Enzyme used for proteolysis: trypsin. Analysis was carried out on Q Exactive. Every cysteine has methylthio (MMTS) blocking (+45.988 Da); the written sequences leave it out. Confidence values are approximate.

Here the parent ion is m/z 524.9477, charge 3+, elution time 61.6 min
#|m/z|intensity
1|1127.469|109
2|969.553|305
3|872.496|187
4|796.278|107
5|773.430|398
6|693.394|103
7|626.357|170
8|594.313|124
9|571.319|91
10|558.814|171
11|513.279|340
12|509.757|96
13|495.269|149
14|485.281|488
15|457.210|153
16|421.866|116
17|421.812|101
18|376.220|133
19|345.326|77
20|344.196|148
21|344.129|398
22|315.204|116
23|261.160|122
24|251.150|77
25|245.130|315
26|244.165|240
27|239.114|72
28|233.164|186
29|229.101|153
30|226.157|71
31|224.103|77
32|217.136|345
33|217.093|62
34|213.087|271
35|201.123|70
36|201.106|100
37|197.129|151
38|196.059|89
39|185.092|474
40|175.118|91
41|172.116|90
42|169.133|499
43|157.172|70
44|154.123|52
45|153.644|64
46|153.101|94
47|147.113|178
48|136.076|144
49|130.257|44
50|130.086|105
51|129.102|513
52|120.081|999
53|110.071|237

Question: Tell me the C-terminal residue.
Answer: Lysine (K)

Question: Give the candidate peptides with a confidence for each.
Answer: DPMLFPVFIHTQK
Posterior probability: 0.99

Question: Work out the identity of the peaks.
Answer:
147.113,y1
376.220,y3
513.279,y4
626.357,y5
773.430,y6
872.496,y7
969.553,y8
485.281,y8 2+
558.814,y9 2+
213.087,b2
344.129,b3
457.210,b4
129.102,y1-H2O
130.086,y1-NH3
495.269,y4-H2O
185.092,a2
169.133,internal PV-CO
197.129,internal PV
201.106,internal PM-CO
217.136,internal ML-CO
229.101,internal PM
233.164,internal LF-CO
239.114,internal HT
245.130,internal ML
251.150,internal IH
261.160,internal LF
344.196,internal FPV
110.071,immonium H
120.081,immonium F

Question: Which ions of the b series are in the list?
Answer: b2, b3 and b4.